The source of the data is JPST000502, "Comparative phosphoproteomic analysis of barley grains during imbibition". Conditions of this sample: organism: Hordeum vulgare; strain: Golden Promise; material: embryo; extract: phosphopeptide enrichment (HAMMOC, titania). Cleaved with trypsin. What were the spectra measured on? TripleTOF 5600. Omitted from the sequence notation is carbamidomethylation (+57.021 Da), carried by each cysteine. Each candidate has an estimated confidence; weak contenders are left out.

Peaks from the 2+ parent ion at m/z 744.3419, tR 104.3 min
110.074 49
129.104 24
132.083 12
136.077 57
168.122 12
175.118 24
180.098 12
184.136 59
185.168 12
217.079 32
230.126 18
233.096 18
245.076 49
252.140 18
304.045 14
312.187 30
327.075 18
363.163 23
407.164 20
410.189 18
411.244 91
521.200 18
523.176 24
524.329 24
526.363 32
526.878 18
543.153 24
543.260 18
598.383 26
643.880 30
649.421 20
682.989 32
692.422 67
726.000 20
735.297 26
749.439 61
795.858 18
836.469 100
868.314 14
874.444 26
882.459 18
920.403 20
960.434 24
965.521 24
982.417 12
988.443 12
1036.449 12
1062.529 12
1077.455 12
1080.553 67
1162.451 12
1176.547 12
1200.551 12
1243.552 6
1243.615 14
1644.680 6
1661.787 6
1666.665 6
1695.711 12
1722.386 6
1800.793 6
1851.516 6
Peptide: DEYDESGPAIVHR, probability 0.99
Mods: none; Formula: C63H94N18O24; Intensity explained: 47%; Bonds covered: 9 of 12; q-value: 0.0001; Precursor neutral mass: 1486.669 Da; Residues the ladder does not order: D1-E2, P8-A9, V11-H12
Peak assignments: y1 175.118, y3 411.244, y4 524.329, y6 692.422, y7 749.439, y8 836.469, y9 965.521, y10 1080.553, y11 1243.615, b2 245.076, b4 523.176, b10 1077.455, y10-H2O 1062.529, a2 217.079, immonium H 110.074, immonium Y 136.077